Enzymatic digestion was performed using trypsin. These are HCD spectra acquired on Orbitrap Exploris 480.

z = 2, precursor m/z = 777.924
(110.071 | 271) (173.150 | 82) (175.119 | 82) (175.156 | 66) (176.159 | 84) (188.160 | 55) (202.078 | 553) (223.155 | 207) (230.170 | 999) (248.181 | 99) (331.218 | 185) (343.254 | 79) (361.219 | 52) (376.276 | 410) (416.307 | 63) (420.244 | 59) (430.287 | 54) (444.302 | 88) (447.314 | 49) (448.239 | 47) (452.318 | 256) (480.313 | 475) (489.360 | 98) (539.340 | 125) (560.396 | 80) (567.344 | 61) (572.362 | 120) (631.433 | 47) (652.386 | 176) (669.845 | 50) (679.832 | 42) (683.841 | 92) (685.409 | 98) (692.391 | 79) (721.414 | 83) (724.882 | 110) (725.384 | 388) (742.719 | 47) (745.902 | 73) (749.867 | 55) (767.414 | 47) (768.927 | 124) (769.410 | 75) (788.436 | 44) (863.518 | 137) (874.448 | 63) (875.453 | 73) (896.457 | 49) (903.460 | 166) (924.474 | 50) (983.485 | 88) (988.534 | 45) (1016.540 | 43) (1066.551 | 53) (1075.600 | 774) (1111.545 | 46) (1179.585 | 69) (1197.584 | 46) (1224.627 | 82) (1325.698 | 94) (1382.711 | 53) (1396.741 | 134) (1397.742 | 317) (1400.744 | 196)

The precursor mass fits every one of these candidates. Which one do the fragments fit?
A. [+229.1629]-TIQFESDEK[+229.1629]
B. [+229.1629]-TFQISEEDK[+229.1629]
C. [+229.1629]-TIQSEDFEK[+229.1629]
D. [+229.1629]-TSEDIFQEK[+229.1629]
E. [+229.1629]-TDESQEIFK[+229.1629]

C, which is [+229.1629]-TIQSEDFEK[+229.1629]. The counts of b and y ions that match are 8 for A, 4 for B, 13 for C, 4 for D and 4 for E.

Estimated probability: 0.99
Peaks accounted for:
230.170  whole tag
331.218  b1
376.276  y1
416.307  a2
444.302  b2
572.362  b3
652.386  y3
767.414  y4
768.927  parent-H2O++
769.410  parent-NH3++
788.436  b5
896.457  y5
903.460  b6
983.485  y6
1111.545  y7
1179.585  b8
1224.627  y8